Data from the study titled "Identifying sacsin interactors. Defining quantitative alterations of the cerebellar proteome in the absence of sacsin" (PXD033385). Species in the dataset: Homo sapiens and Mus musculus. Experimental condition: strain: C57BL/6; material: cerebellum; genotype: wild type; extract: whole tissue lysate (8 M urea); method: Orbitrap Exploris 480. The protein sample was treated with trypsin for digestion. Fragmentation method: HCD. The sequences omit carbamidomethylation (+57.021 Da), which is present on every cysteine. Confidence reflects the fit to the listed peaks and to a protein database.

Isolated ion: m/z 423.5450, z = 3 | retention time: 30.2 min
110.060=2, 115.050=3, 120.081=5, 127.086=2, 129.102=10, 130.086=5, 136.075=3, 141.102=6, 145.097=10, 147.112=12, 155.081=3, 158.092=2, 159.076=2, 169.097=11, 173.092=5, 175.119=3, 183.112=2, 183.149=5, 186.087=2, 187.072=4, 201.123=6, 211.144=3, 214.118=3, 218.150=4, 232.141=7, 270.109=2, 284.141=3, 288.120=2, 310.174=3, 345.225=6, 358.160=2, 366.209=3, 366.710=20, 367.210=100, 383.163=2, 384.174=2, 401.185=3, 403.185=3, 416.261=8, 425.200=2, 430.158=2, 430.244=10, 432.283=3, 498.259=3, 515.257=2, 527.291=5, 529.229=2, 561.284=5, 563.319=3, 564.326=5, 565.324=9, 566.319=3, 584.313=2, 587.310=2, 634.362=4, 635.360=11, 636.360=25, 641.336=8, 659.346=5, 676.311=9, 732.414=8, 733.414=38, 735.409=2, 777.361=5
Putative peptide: VNADEVGGE[Dehydrated]ALGR, probability 35%
Measured neutral mass: 1267.613 Da
Explained peaks:
y(1): 175.119
y(2): 232.141
y(3): 345.225
y(4): 416.261
y(5): 527.291
y(6): 584.313
y(7): 641.336
b(2): 214.118
b(5): 529.229
y(1)-NH3: 158.092